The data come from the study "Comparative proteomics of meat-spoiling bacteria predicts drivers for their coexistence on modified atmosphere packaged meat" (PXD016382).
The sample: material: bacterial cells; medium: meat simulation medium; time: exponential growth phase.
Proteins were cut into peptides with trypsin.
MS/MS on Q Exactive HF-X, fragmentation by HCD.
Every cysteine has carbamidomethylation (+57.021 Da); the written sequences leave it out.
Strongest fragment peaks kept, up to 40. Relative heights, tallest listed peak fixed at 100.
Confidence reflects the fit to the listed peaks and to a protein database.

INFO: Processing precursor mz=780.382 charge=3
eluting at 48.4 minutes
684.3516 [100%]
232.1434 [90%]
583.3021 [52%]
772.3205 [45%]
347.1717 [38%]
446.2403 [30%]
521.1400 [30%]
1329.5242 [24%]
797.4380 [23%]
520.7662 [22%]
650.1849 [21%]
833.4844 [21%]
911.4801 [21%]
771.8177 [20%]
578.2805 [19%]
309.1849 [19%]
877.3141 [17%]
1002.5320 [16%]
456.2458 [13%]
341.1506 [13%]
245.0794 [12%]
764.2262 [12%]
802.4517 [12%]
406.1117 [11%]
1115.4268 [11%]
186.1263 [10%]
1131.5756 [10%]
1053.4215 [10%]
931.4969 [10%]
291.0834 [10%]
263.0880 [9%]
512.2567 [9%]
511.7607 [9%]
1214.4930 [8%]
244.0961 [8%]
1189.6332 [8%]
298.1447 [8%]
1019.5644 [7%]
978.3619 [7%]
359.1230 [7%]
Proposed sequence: FGNHM[+15.9949]ADYTPDQLSTVAQSIK
Match confidence: tentative
Annotation:
684.3516 [100%] = n/a
232.1434 [90%] = n/a
583.3021 [52%] = n/a
772.3205 [45%] = n/a
347.1717 [38%] = n/a
446.2403 [30%] = n/a
521.1400 [30%] = n/a
1329.5242 [24%] = n/a
797.4380 [23%] = n/a
520.7662 [22%] = n/a
650.1849 [21%] = n/a
833.4844 [21%] = y8
911.4801 [21%] = n/a
771.8177 [20%] = n/a
578.2805 [19%] = n/a
309.1849 [19%] = n/a
877.3141 [17%] = n/a
1002.5320 [16%] = n/a
456.2458 [13%] = n/a
341.1506 [13%] = n/a
245.0794 [12%] = n/a
764.2262 [12%] = n/a
802.4517 [12%] = n/a
406.1117 [11%] = n/a
1115.4268 [11%] = n/a
186.1263 [10%] = n/a
1131.5756 [10%] = n/a
1053.4215 [10%] = b9
931.4969 [10%] = n/a
291.0834 [10%] = n/a
263.0880 [9%] = n/a
512.2567 [9%] = n/a
511.7607 [9%] = n/a
1214.4930 [8%] = n/a
244.0961 [8%] = n/a
1189.6332 [8%] = y11
298.1447 [8%] = n/a
1019.5644 [7%] = n/a
978.3619 [7%] = n/a
359.1230 [7%] = n/a